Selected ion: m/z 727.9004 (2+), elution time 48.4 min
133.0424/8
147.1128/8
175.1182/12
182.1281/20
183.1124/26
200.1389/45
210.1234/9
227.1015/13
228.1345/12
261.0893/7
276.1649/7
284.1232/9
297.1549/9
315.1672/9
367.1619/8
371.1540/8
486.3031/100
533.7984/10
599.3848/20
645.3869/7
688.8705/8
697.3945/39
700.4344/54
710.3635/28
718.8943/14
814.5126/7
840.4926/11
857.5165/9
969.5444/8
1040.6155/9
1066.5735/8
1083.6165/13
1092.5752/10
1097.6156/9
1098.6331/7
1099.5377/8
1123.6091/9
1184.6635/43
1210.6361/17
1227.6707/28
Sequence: QVSGPER[+0.9840]TIPITR [0.90]
Modified residues: citrullination on R7 | Elemental formula: C62H107N19O21 | Theoretical neutral mass: 1453.7889 Da | Mass error: -1.8 ppm | Intensity explained: 63% | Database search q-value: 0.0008
What each peak is: 486.3031 is y4 | 700.4344 is y6 | 200.1389 is a2 | 1227.6707 is y11 | 599.3848 is y5 | 1210.6361 is y11-NH3 | 718.8943 is p-H2O 2+ | 1083.6165 is y9 | 227.1015 is internal-PE | 228.1345 is b2 | 175.1182 is y1 | 840.4926 is y7-NH3 | 533.7984 is y9-NH3 2+ | 1123.6091 is y10-NH3 | 210.1234 is b2-H2O | 857.5165 is y7 | 297.1549 is b3-H2O | 284.1232 is internal-GPE | 315.1672 is b3 | 371.1540 is internal-SGPE | 1066.5735 is b10 | 969.5444 is y8-NH3 | 276.1649 is y2

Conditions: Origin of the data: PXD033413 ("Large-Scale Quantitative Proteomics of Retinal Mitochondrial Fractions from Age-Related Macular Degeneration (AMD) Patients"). Organism of origin: Homo sapiens. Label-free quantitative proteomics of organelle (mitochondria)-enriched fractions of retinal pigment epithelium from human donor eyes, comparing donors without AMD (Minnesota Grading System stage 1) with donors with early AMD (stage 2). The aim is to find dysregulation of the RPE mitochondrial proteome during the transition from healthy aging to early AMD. Sample conditions: material: retinal pigment epithelium, organelle-enriched fraction; clinical group: no AMD (Minnesota Grading System stage 1). Proteolysis was carried out with trypsin. MS instrument: Orbitrap Fusion Lumos.